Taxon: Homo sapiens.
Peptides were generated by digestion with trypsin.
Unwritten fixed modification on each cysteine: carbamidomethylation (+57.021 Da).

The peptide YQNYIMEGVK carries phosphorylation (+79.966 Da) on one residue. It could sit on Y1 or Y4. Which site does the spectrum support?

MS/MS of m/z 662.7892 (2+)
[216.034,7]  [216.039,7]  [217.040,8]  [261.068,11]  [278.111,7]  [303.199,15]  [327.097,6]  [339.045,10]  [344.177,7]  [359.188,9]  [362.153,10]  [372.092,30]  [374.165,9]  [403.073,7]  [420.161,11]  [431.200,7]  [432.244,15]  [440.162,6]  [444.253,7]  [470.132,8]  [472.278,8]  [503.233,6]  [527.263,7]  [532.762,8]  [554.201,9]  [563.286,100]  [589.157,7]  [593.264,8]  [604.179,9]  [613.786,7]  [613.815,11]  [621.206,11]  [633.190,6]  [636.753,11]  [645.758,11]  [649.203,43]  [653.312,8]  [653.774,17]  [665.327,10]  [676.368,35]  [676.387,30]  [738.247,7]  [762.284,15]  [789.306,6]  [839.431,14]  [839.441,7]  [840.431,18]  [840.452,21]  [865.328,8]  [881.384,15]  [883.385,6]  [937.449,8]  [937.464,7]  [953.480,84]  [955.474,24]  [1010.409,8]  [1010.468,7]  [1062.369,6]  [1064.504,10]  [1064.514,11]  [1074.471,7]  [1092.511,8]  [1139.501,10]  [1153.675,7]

Looking at b2 at 372.092, y7 at 839.431 and y8 at 953.480, the match is with Y1, not with Y4. Result: site Y1, Y(+79.97)QNYIMEGVK.

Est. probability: 99%
Peak assignments:
216.039  a1
278.111  NY internal
303.199  y3
372.092  b2
432.244  y4
532.762  y9-NH3^2+
563.286  y5
613.786  precursor-H3PO4^2+
621.206  a4
649.203  b4
653.774  precursor-H2O^2+
676.368  y6
762.284  b5
839.431  y7
953.480  y8
1062.369  b8-NH3
1064.504  y9-NH3